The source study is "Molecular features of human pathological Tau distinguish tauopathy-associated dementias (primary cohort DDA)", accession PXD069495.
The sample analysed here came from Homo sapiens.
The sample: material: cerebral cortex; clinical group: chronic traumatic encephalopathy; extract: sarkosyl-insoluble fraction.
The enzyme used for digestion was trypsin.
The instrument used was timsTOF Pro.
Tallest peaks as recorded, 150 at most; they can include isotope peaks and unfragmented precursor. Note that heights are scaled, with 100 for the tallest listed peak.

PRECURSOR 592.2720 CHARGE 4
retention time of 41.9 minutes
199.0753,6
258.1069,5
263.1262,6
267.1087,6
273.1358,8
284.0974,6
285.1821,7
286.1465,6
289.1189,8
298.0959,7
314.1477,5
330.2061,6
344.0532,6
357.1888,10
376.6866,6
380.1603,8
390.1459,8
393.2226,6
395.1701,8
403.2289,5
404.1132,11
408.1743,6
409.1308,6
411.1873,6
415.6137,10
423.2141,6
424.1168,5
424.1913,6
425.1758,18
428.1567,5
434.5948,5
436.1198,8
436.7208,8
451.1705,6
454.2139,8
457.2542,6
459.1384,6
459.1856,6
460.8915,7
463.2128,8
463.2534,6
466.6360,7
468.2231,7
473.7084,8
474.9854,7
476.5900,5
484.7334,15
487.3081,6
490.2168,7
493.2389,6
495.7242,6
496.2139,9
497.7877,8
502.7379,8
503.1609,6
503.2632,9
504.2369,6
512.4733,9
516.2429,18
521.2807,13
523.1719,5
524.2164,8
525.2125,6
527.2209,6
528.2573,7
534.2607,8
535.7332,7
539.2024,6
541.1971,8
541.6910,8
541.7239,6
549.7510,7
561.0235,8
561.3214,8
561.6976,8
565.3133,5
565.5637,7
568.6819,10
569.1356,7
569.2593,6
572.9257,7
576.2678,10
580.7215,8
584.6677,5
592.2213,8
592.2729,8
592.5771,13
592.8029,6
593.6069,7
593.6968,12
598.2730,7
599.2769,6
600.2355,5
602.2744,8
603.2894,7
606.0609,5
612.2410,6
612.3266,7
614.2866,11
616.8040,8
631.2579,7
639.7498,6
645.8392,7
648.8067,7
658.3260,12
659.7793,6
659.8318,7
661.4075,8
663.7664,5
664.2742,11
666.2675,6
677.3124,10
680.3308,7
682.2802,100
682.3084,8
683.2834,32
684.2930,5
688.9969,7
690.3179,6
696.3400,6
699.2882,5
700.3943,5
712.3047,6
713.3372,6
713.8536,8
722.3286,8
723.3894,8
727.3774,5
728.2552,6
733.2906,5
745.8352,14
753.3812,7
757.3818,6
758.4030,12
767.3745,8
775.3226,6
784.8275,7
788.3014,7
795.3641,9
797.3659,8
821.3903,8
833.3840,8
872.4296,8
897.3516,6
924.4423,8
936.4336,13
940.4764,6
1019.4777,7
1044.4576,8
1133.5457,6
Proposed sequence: ASEHAADIQM[Oxidation]VNFDYHQM[Oxidation]VK (high, 99%)
PTMs: oxidation on M10 and oxidation on M18 | Error: +5.1 ppm | Backbone bonds with an ion: 11 of 19 | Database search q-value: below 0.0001 | Measured neutral mass: 2365.059 Da | Order taken from the database: A1-H4, A6-D7, V11-F13, M18-K20
Peaks accounted for:
| m/z | ion |
|---|---|
| 258.1069 | internal-AAD |
| 393.2226 | y3+ |
| 395.1701 | internal-HAAD |
| 425.1758 | b4+ |
| 468.2231 | a5+ |
| 496.2139 | b5+ |
| 503.2632 | y4-H2O+ |
| 521.2807 | y4+ |
| 527.2209 | b10-NH3++ |
| 535.7332 | b10++ |
| 576.2678 | b11-H2O++ |
| 592.2729 | precursor++++ |
| 616.8040 | y10-CH4SO++ |
| 648.8067 | y10++ |
| 658.3260 | y5+ |
| 664.2742 | b7-H2O+ |
| 682.2802 | b7+ |
| 683.2834 | b7+ iso1 |
| 684.2930 | b7+ iso2 |
| 722.3286 | y11++ |
| 767.3745 | a8+ |
| 795.3641 | b8+ |
| 821.3903 | y6+ |
| 872.4296 | y7-CH4SO+ |
| 936.4336 | y7+ |
| 1133.5457 | y9-CH4SO+ |